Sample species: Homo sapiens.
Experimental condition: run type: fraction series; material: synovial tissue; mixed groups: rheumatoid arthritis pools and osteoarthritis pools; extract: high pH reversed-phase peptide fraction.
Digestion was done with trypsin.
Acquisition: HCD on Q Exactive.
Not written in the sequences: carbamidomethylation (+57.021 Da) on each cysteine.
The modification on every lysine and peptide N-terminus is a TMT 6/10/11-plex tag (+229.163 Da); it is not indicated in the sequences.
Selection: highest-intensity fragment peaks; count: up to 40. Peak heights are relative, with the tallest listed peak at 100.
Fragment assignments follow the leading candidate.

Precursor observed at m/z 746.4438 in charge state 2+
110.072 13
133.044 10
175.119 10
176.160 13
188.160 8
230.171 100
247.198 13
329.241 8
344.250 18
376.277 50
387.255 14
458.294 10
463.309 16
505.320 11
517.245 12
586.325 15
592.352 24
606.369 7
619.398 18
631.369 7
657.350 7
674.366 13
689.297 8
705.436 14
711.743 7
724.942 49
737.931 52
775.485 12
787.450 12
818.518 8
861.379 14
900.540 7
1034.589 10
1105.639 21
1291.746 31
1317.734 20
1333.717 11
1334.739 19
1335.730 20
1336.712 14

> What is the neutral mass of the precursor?
1490.873 Da, which is the difference m/z − 1.00728 multiplied by 2.

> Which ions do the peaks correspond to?
230.171 is cleaved tag; 376.277 is y1; 387.255 is b1; 458.294 is b2; 505.320 is y2; 592.352 is y3; 657.350 is b4-NH3; 674.366 is b4; 705.436 is y4; 737.931 is precursor-NH3^2; 787.450 is b5; 818.518 is y5; 900.540 is b6; 1034.589 is y7; 1105.639 is y8

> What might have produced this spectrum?
R[Deamidated]ASEIISEK
Confidence in the match: very likely, 90%

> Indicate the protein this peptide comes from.
Nebulin (NEB, P20929), residues 2437 to 2445.

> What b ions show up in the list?
b1, b2, b4, b5 and b6.

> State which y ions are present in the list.
y1, y2, y3, y4, y5, y7 and y8.

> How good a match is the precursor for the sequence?
A theoretical m/z of 746.4428 puts the error at +1.4 ppm.